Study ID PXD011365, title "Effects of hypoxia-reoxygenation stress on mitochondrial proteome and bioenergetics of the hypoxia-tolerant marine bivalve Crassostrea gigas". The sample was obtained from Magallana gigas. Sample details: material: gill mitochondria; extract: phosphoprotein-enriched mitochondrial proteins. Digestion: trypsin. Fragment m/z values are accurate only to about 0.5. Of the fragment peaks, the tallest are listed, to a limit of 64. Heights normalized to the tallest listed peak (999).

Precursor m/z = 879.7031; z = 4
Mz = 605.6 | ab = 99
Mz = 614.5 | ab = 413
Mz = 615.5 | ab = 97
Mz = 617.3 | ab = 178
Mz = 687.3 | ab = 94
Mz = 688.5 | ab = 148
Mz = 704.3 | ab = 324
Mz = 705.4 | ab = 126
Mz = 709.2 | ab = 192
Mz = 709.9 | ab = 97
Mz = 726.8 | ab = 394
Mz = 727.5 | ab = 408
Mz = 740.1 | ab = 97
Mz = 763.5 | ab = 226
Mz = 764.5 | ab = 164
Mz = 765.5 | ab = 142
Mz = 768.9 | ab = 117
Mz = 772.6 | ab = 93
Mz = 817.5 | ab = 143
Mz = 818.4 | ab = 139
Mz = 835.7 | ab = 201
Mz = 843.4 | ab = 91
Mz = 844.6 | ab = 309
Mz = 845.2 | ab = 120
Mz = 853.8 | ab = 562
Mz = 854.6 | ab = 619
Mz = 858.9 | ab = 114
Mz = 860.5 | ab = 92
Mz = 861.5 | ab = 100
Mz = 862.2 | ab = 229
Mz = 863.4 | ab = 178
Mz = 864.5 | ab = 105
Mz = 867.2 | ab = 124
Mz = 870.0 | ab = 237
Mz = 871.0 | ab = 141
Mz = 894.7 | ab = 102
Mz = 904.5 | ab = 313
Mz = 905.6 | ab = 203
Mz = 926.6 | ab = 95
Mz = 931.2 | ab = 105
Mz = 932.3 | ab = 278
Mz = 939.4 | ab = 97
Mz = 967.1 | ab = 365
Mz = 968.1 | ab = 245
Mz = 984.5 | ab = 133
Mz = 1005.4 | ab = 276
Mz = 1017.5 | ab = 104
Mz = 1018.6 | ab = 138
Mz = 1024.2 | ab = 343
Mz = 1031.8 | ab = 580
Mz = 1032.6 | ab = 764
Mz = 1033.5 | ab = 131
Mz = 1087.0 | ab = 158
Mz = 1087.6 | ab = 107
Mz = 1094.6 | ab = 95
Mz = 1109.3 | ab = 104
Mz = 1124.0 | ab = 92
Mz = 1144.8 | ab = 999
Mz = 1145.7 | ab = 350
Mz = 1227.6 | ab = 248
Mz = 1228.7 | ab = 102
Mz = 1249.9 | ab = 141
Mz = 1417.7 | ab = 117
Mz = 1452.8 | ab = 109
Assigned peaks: 617.3 is y6 | 704.3 is y7 +S | 817.5 is y8 +I | 904.5 is y9 +S | 1017.5 is y10 +I | 1227.6 is y12 +PL | 614.5 is y12++ | 1452.8 is y15 +PGA | 768.9 is b13++ | 853.8 is b15++ +GI | 1031.8 is b18++ +PMQ | 1109.3 is b20++ +PG | 1144.8 is b21++ +A | 1249.9 is b23++ +PL | 967.1 is b27+++ | 1024.2 is b29+++ +NG | 687.3 is y7-NH3 | 1094.6 is a10 or b31+++ | 705.4 is y7 isotope | 905.6 is y9 isotope | 1228.7 is y12 isotope
Plausible peptides:
  VENKPPDKDVEWVGIPMQPGAPLISISNGPDSK as its M+1 isotope: 0.70
  VENKPPDKDVEWVGIPMQ[+0.9840]PGAPLISISNGPDSK: 0.15
  something else: 0.15
Protein: Ig-like domain-containing protein (A0A8W8KSR3); Neutral mass: 3514.783 Da (M+1 peak)